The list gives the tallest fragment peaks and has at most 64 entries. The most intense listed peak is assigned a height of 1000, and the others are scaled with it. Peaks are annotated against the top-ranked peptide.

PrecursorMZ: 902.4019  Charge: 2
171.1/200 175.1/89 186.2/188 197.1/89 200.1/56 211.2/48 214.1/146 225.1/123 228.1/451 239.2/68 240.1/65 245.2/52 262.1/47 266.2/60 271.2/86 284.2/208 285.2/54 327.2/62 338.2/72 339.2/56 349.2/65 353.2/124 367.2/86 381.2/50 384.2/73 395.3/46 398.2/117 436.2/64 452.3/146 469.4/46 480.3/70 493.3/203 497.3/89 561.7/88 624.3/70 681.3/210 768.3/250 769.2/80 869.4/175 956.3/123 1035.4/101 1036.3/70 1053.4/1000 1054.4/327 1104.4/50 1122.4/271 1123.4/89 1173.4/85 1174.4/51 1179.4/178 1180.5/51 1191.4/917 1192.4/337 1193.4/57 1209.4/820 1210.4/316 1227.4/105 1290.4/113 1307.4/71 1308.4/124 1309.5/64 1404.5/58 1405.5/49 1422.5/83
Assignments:
y1 +R: 175.1
y2 +S: 262.1
y3 +S: 349.2
y4 +S: 436.2
y5 +G: 493.3
y6 +M: 624.3
y7 +G: 681.3
y8 +S: 768.3
y9 +T: 869.4
y10 +S: 956.3
y11 +P: 1053.4
y13 +SS(+79.97): 1307.4
b2 +GL: 171.1
b3 +L: 284.2
b4 +N: 398.2
b5 +V: 497.3
b12: 1180.5
y2-NH3: 245.2
y11-H2O: 1035.4
y12-H3PO4: 1122.4
y12-H3PO4++: 561.7
y13-H3PO4: 1209.4
y13-NH3: 1290.4
y14-H3PO4: 1308.4
y15-H3PO4: 1422.5
b3-H2O: 266.2
b4-NH3: 381.2
b5-NH3: 480.3
a5: 469.4
y8 iso1: 769.2
y11-H2O iso1: 1036.3
y11 iso1: 1054.4
y13-H3PO4 iso1: 1210.4
y14-H3PO4 iso1: 1309.5
Plausible peptides:
* GLLNVSS(+79.97)PSTSGMGSSSR, almost certain
PTMs: phosphorylation on S7
Formula: C68H119N22O31PS
Calculated mass: 1802.7870 Da
Precursor mass error: +1.2 ppm
Backbone bonds with an ion: 15 of 17
Protein: Protein REVEILLE 8 (RVE8, Q8RWU3)
Position in protein: 176-193
Protein's organism: Arabidopsis thaliana

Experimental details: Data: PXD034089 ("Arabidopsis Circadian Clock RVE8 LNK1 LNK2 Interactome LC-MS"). Organism(s): Arabidopsis thaliana. Experimental condition: material: seedlings; medium: half-strength Murashige and Skoog agar with 1% sucrose; setting: 12 h light:12 h dark, 22 °C; treatment: RVE8-HFC bait; genotype: RVE8p::RVE8-HFC in rve8-1 mutant; time: ZT9. The measurements were made on Orbitrap Fusion Lumos. Fragment m/z values are accurate only to about 0.5.